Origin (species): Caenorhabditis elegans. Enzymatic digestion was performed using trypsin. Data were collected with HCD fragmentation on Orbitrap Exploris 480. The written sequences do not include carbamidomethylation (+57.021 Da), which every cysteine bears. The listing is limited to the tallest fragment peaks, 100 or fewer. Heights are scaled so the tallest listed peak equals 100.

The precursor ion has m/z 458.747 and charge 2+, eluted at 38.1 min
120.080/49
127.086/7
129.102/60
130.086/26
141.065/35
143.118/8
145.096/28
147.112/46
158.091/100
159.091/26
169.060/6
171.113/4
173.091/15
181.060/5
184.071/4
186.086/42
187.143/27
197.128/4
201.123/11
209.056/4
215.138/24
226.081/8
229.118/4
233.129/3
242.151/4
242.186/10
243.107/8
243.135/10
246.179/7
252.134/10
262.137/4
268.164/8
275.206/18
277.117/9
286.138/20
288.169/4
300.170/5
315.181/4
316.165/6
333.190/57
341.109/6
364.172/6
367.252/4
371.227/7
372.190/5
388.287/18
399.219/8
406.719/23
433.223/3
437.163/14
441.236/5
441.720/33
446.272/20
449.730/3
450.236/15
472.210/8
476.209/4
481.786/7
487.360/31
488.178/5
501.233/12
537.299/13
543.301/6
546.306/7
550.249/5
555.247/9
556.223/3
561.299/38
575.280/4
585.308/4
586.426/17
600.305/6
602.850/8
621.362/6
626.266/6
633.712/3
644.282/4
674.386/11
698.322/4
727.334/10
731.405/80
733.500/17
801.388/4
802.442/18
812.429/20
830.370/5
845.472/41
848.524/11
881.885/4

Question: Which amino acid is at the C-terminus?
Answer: K = lysine.

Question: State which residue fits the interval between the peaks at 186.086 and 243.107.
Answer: The distance between the peaks is 57.021, which fits the residue mass of glycine (G), 57.021.

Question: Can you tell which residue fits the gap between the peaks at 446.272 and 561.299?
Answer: The two peaks differ by 115.027; this matches aspartate (D), residue mass 115.027.

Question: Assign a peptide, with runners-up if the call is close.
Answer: NAGIDIWK [99%]

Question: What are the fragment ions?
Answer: 158.091: a2+, 731.405: y6+, 129.102: y1-H2O+, 333.190: y2+, 147.112: y1+, 186.086: b2+, 561.299: y4+, 159.091: immonium W, 130.086: y1-NH3+, 286.138: internal GID, 446.272: y3+, 802.442: y7+, 450.236: precursor-NH3++, 674.386: y5+, 399.219: internal GIDI, 243.107: b3+, 226.081: b3-NH3+, 316.165: y2-NH3+, 169.060: b2-NH3+, 315.181: y2-H2O+

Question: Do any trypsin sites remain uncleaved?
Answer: No.